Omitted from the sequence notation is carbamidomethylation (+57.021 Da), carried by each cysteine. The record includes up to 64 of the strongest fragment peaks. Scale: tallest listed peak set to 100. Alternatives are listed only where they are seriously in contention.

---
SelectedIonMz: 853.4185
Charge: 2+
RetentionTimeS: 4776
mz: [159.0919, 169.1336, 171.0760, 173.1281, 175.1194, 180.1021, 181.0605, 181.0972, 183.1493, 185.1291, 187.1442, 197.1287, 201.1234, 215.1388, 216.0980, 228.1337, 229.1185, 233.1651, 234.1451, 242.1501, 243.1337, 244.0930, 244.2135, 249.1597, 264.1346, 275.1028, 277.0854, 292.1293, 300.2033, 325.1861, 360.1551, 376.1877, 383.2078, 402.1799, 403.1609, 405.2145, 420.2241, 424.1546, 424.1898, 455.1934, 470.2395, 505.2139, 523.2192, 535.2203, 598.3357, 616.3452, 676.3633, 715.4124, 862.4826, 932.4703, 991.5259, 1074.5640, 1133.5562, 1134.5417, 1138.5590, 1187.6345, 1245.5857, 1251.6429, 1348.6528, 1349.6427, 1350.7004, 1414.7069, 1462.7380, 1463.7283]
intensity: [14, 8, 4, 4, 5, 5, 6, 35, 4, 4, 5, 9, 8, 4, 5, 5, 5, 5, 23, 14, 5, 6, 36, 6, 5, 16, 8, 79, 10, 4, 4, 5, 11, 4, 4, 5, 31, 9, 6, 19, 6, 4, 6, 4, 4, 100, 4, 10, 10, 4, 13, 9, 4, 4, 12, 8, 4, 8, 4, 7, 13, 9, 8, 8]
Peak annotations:
* 159.0919 = imm W
* 169.1336 = internal VP-CO
* 197.1287 = internal VP
* 234.1451 = y2+
* 264.1346 = a2+
* 275.1028 = b2-NH3+
* 277.0854 = internal M[+15.9949]E
* 292.1293 = b2+
* 376.1877 = internal EFV
* 383.2078 = internal PVW
* 405.2145 = internal QYL
* 420.2241 = y3+
* 424.1546 = internal M[+15.9949]EF
* 424.1898 = internal YLM[+15.9949]
* 455.1934 = b3+
* 470.2395 = internal PVWS
* 523.2192 = internal M[+15.9949]EFV
* 598.3357 = y5-H2O+
* 616.3452 = y5+
* 715.4124 = y6+
* 862.4826 = y7+
* 991.5259 = y8+
* 1074.5640 = y9-CH4SO+
* 1138.5590 = y9+
* 1251.6429 = y10+
* 1350.7004 = y11-CH4SO+
* 1414.7069 = y11+
Putative peptide: YQYLM[+15.9949]EFVPVWSK - confident
Modified residues: oxidation on M5 | Elemental formula: C83H116N16O21S | Mass error: +0.2 ppm | Explained intensity: 63% | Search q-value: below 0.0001 | From protein: Chorein, putative (EHI_067970, C4LTZ3) | Location: 739-751 | Species: Entamoeba histolytica | Observed mass: 1704.822 Da | Stretches of unproven order: Y1-Q2, P9-V10, S12-K13

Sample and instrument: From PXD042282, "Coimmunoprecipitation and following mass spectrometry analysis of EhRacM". The sample was prepared from Entamoeba histolytica HM-1:IMSS. Recorded for this sample: strain: HM-1:IMSS; material: trophozoites; genotype: HA-EhRacM overexpression; treatment: DSP crosslinking; medium: BIS medium; extract: anti-HA co-immunoprecipitation eluate. Protease for the digest: trypsin. MS used: Orbitrap Fusion Lumos.